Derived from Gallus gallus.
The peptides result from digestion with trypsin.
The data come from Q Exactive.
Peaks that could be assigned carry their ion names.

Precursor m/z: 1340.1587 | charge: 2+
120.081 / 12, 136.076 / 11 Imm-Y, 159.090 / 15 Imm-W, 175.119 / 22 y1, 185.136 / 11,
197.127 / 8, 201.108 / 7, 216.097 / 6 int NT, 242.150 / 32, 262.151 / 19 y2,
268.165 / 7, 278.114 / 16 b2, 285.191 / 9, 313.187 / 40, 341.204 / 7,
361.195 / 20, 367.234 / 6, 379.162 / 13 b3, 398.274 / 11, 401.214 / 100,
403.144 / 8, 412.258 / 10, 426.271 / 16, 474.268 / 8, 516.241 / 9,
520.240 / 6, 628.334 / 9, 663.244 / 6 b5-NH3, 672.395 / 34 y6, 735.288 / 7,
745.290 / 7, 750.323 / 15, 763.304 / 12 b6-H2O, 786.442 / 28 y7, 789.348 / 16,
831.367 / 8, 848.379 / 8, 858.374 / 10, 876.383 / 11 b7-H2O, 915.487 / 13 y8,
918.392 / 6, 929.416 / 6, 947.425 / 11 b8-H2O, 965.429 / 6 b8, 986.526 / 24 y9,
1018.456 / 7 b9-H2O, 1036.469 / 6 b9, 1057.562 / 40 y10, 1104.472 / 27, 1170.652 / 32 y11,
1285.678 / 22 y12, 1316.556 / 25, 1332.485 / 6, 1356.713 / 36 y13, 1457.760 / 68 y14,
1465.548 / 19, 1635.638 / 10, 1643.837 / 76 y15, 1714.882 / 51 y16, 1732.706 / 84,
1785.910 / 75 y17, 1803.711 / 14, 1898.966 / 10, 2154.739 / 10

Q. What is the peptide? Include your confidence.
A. YNTWDTIAAWTADIAAENPTLVSR (prob. 99%)

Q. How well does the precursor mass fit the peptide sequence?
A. The calculated m/z comes out at 1340.1561, for an error of +1.9 ppm.

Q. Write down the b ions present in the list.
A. b2, b3, b8 and b9.

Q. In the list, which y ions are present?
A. y1, y2, y6, y7, y8, y9, y10, y11, y12, y13, y14, y15, y16 and y17.